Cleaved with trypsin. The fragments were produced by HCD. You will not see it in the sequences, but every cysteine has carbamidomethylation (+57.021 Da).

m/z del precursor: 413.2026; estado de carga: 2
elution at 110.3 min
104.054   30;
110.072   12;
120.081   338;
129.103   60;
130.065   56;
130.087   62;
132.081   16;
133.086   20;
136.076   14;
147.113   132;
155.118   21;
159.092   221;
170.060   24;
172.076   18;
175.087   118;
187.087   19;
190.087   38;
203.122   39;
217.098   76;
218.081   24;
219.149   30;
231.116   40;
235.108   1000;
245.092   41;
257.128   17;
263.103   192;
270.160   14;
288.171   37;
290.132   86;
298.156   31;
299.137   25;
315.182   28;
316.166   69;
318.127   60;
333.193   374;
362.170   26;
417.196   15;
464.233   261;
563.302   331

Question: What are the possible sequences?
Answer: DFVMWK, highly likely, 90%

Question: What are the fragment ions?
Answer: 147.113 y1 +K, 333.193 y2 +W, 464.233 y3 +M, 563.302 y4 +V, 263.103 b2 +DF, 362.170 b3 +V, 129.103 y1-H2O, 130.087 y1-NH3, 315.182 y2-H2O, 316.166 y2-NH3, 245.092 b2-H2O, 235.108 a2, 203.122 internal VM-CO, 231.116 internal VM, 290.132 internal MW-CO, 318.127 internal MW, 417.196 internal VMW, 104.054 imm. M, 120.081 imm. F, 159.092 imm. W

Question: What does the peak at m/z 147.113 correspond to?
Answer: The peak at m/z 147.113 is the ion y1, which here means the last residue (K), charge 1+.

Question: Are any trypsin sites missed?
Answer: There are none.

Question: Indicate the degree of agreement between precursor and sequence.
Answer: Calc. m/z 413.2018, error +1.9 ppm.